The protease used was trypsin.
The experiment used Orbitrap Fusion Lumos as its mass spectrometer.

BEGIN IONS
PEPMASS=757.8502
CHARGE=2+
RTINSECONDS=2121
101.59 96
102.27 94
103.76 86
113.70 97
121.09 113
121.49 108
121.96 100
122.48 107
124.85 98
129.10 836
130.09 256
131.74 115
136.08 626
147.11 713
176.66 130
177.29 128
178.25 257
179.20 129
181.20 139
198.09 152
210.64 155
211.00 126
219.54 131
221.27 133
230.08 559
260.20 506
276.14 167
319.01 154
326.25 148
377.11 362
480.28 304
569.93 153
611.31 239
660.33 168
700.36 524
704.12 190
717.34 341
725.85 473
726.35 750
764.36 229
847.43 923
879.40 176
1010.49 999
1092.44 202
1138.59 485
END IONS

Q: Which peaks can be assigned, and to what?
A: {"147.11": "y1+ +K", "260.20": "y2+ +I", "480.28": "y4+ +GY", "700.36": "y6+ +GY", "847.43": "y7+ +F", "1010.49": "y8+ +Y", "1138.59": "y9+ +K", "230.08": "b2+ +DN", "377.11": "b3+ +M[+15.9949]", "1092.44": "b9+", "129.10": "y1-H2O+", "130.09": "y1-NH3+", "725.85": "prec-CH4SO++", "276.14": "internal-M[+15.9949]K", "136.08": "imm. Y", "726.35": "prec-CH4SO++ 13C"}

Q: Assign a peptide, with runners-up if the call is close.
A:
* DNM[+15.9949]KYFGYGYIK (prob. 0.99)